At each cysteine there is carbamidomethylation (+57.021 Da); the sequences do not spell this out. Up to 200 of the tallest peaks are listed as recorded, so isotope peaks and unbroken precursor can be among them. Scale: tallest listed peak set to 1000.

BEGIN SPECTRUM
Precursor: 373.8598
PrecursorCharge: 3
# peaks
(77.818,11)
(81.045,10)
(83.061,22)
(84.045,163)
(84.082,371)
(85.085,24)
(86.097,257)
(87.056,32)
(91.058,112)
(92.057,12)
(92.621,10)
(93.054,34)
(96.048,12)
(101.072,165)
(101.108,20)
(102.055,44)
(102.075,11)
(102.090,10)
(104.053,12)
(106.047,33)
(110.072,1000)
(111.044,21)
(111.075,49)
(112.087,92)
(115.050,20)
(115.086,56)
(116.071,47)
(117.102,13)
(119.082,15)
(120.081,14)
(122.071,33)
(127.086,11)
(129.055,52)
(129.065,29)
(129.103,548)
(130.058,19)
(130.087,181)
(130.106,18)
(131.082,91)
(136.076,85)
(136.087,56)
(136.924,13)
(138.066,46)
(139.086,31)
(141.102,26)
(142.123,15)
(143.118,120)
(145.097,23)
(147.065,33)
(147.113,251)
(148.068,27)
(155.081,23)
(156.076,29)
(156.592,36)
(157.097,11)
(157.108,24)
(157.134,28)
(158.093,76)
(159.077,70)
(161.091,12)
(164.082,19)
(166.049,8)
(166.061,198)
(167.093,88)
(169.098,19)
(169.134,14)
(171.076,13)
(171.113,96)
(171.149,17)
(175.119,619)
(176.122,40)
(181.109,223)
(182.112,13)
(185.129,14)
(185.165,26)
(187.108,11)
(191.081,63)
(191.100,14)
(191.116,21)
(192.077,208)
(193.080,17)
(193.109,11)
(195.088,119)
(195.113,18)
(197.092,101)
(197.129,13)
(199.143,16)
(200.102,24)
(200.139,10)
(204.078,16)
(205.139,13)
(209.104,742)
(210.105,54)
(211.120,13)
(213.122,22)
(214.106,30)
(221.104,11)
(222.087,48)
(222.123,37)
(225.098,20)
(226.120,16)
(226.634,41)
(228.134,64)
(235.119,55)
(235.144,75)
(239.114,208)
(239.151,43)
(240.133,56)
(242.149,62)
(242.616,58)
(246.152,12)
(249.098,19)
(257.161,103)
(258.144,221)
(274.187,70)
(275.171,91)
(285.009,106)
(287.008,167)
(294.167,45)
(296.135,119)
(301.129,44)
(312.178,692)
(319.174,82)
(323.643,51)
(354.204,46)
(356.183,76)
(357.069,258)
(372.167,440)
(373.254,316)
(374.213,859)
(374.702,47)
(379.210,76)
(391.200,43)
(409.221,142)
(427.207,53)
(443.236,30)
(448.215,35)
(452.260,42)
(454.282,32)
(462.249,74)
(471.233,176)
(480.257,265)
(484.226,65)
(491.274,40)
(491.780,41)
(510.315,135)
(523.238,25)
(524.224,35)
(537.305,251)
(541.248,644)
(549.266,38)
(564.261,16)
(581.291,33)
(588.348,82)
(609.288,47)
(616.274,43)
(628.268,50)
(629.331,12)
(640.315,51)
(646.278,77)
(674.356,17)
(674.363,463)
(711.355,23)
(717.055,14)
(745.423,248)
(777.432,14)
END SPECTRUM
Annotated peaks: 175.119 y1; 312.178 y2; 156.592 y2++; 427.207 y3; 214.106 y3++; 484.226 y4; 242.616 y4++; 541.248 y5; 640.315 y6; 711.355 y7; 356.183 y7++; 239.114 b2; 296.135 b3; 409.221 b4; 480.257 b5; 157.108 y1-H2O; 158.093 y1-NH3; 294.167 y2-H2O; 523.238 y5-H2O; 524.224 y5-NH3; 221.104 b2-H2O; 462.249 b5-H2O; 211.120 a2; 452.260 a5; 228.134 internal AVG; 242.149 internal GLA; 379.210 internal HGLA; 86.097 L/I immonium; 110.072 H immonium; 112.087 R-NH3 immonium; 111.075 H immonium iso1; 176.122 y1 iso1
Hits:
- THGLAVGGDHR (prob. 0.99)
Modifications: none
Monoisotopic mass: 1118.5581 Da
Mass error: -0.5 ppm
Share of listed intensity explained: 32%
Cleavages seen: 9 of 10
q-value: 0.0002
Taxon: Streptomyces rimosus
Order not fixed by the main ion series: T1-H2

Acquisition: The biological source of the sample is Streptomyces rimosus subsp. rimosus. Sample details: material: cells. For digestion, trypsin was used. Run on Q Exactive HF. The software merged each recognised isotope cluster into one peak at charge 1.